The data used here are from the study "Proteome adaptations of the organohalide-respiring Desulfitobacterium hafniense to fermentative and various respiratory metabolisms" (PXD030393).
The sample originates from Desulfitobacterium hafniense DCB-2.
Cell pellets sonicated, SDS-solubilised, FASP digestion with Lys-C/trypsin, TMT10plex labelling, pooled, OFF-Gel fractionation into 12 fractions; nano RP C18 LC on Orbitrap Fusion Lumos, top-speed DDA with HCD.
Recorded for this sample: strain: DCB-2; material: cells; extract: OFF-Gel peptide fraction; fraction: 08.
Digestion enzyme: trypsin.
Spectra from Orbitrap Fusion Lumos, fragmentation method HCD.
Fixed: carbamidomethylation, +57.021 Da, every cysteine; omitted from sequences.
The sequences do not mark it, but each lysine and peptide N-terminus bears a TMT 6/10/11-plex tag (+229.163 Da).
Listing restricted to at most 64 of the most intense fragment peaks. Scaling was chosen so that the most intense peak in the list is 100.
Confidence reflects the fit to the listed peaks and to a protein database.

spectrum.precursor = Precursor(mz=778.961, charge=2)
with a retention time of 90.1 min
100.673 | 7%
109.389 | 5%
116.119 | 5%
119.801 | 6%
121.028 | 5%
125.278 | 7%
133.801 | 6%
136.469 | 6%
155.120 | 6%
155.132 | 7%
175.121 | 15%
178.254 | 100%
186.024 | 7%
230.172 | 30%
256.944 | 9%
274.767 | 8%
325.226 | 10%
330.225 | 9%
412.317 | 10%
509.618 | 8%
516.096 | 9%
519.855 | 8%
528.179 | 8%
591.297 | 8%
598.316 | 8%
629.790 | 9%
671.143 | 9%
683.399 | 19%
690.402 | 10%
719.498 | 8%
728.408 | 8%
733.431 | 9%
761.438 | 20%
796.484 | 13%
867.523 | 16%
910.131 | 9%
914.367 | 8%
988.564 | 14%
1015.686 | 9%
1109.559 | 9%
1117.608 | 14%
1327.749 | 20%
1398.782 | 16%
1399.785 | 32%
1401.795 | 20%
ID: PIENIAPGVVYR (0.99)
Mods: only the fixed ones | Matched intensity: 28% | Source protein: ATP synthase subunit alpha (atpA, B8FZ36) | Residues: 128-139 | Organism: Desulfitobacterium hafniense | Observed mass: 1555.907 Da
Fragment ions:
- 175.121: y1
- 690.402: y6
- 761.438: y7
- 988.564: y9
- 1117.608: y10
- 683.399: b4
- 796.484: b5
- 867.523: b6
- 412.317: a2
- 230.172: whole tag